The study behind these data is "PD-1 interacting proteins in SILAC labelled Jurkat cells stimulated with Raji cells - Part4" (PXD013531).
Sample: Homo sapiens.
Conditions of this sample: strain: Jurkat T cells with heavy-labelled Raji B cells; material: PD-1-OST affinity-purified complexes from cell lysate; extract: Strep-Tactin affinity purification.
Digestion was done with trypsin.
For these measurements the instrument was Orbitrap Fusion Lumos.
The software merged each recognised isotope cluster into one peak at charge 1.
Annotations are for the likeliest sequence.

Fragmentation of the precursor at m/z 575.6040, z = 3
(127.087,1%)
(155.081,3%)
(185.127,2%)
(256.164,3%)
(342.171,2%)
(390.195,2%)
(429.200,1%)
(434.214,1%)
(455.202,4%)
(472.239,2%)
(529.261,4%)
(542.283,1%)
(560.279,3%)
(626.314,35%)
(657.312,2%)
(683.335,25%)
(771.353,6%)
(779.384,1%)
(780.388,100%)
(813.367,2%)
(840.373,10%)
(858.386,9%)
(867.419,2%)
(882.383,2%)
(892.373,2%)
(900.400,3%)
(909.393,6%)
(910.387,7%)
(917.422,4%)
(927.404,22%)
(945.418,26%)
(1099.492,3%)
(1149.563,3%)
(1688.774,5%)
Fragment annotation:
- y8, 780.388
- y6, 626.314
- b9, 945.418
- y7, 683.335
- b9-H2O, 927.404
- b8-H2O, 840.373
- b8, 858.386
- b7, 771.353
- y5, 529.261
- a9, 917.422
- b2, 155.081
- y2, 256.164
- b11, 1099.492
- y7++, 342.171
- y9, 867.419
- y1, 185.127
- y4, 472.239
- b6, 657.312
- b5, 542.283
- a2, 127.087
- y9++, 434.214
- b4, 429.200
Possible identities:
- GPHHLDNSSPGPGSEAR(+10.01) | near certain
Mods: a heavy SILAC label on R17
Formula: C64[13C]6H107N21[15N]4O26
Mass error: -0.0 ppm
Matched intensity: 87%
Precursor neutral mass: 1723.790 Da